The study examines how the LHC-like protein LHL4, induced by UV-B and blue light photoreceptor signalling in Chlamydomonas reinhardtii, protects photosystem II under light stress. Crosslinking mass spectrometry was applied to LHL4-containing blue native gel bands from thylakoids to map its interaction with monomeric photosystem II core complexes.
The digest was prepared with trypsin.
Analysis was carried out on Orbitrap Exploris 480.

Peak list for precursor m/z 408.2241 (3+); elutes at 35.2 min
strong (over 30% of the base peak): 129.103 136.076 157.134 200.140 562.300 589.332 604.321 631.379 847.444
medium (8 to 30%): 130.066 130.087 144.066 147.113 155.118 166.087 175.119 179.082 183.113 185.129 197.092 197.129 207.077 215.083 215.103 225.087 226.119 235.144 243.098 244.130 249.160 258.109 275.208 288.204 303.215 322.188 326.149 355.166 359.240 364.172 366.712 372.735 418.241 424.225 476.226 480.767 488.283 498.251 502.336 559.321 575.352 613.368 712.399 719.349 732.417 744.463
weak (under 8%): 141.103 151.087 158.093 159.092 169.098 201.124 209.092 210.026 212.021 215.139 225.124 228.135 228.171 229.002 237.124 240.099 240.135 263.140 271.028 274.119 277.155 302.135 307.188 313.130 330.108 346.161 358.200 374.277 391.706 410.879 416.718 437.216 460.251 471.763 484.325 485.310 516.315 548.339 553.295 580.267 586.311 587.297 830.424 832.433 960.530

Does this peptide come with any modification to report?
No, none.

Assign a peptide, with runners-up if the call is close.
  VYLDKWDRK	0.99

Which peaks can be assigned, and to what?
imm(Y) 136.076, y1-H2O 129.103, y4 604.321, y6 847.444, y8++ 562.300, y7++ 480.767, a2 235.144, y5 732.417, y1 147.113, y5++ 366.712, y6++ 424.225, y2 303.215, y1-NH3 130.087, y3 418.241, y6-NH3 830.424, y5-NH3++ 358.200, y7-H2O++ 471.763, imm(W) 159.092, y7 960.530, b2 263.140, y8-H2O++ 553.295, y4-NH3 587.297, y4-H2O 586.311

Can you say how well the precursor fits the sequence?
The error is -0.1 ppm relative to the theoretical m/z of 408.2241.

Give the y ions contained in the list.
y1, y2, y3, y4, y5, y6, y7 and y8.

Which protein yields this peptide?
Geranylgeranyl diphosphate reductase, chloroplastic (CHLRE_01g050950v5, A8HNE8), residues 400 to 408.

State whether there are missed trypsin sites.
Yes, 2; the enzyme did not cut after K5 and R8.